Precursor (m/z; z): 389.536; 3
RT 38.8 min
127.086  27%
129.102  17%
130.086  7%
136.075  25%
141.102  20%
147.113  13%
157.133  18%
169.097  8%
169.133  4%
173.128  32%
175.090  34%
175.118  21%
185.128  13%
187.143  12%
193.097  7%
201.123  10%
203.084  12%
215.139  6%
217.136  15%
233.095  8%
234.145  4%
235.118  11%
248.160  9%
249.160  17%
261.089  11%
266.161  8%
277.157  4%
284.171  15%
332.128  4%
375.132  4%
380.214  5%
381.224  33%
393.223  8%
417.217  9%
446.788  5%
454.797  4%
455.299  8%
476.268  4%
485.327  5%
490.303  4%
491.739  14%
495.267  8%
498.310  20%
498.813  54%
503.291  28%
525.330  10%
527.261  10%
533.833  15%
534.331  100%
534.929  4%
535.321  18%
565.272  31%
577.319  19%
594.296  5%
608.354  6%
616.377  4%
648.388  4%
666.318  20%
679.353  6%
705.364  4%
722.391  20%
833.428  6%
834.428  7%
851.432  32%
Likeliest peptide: IAMENINPHK
Match probability: 99%
Not ruled out: none in contention
Mods: none
Molecular formula: C50H83N15O15S
Explained intensity: 27%
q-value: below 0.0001
From protein: Elongator complex protein 1 (Elp1, G3H9F5)
Protein positions: 825-834
Protein's organism: Cricetulus griseus
Residues the ladder does not order: none
Explained peaks: 381.224 [y3], 851.432 [y7], 722.391 [y6], 157.133 [a2], 129.102 [y1-18], 284.171 [y2], 491.739 [y8(2+)], 185.128 [b2], 147.113 [y1], 527.261 [y9(2+)], 417.217 [y7-18(2+)], 495.267 [y4], 266.161 [y2-18], 834.428 [y7-18+i], 130.086 [y1-17], 833.428 [y7-18], 608.354 [y5], 375.132 [int(MEN)], 332.128 [int(AME)], 705.364 [y6-17]

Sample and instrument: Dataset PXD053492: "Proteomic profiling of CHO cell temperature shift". The sample analysed here came from Cricetulus griseus. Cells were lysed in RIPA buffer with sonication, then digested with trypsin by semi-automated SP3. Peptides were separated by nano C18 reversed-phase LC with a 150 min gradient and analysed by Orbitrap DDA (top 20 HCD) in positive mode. Recorded for this sample: strain: CHO-K1 (monoclonal antibody producing); material: cells; medium: SFM-II; treatment: temperature shift to 31 °C. The sample was digested using trypsin. The peptide ions were fragmented by HCD; the mass spectrometer was Orbitrap Eclipse.